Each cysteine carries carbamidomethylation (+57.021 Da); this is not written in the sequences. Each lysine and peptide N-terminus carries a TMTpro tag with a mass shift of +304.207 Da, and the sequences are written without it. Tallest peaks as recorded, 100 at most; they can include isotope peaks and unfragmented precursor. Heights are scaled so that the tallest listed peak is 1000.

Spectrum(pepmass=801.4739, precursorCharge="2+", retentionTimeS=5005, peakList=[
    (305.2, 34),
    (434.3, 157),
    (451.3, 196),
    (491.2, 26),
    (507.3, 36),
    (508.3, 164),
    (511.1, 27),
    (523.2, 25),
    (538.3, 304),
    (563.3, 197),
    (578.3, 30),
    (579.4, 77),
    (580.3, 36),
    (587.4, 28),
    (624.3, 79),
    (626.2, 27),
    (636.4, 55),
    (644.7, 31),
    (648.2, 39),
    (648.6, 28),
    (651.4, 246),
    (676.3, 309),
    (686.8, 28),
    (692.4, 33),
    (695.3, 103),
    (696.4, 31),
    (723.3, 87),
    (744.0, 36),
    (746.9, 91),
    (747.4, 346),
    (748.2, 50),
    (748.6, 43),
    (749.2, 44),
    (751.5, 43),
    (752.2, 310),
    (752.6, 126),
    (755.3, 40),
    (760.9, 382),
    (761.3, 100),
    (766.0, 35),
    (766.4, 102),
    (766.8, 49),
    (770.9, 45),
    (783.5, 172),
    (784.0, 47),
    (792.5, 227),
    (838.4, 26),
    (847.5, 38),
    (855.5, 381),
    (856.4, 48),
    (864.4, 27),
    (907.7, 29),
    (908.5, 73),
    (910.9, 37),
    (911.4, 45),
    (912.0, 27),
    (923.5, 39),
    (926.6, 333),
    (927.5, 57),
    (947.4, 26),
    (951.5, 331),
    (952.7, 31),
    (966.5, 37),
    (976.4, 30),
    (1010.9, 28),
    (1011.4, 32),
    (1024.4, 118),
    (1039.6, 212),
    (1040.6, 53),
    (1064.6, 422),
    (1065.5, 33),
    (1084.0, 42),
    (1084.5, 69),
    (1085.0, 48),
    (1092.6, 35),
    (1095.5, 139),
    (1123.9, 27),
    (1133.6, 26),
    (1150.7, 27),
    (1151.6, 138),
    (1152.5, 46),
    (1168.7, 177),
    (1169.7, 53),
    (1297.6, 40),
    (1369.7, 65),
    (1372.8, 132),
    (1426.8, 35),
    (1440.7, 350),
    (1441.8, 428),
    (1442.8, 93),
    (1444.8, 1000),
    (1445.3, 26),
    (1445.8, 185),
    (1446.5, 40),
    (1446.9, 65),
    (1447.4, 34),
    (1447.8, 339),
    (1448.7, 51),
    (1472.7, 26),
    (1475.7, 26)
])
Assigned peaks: 451.3: y1; 538.3: y2; 651.4: y3; 855.5: y5; 926.6: y6; 1039.6: y7; 1168.7: y8; 434.3: b1; 563.3: b2; 676.3: b3; 747.4: b4; 951.5: b6; 1064.6: b7; 1151.6: b8; 908.5: y6-H2O; 1150.7: y8-H2O; 1133.6: b8-H2O; 923.5: a6; 792.5: precursor-H2O++; 856.4: y5 13C; 927.5: y6 13C; 1040.6: y7 13C; 1065.5: b7 13C; 1152.5: b8 13C; 1169.7: y8 13C
ID: EELAGFLSK
Assignment confidence: 0.99
Also possible: none found
Mods: only the fixed ones
Mass error: +0.7 ppm
Explained intensity: 40%
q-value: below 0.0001
Source protein: Putative acyl-ACP desaturase, Stearoyl-ACP desaturase (KY5_6728, A0A291QJR3)

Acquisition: Taxonomy: Streptomyces formicae. Enzymatic digestion was performed using trypsin. Instrument = Orbitrap Eclipse; fragmentation = CID. The fragment scans are low resolution (about ±0.5 m/z).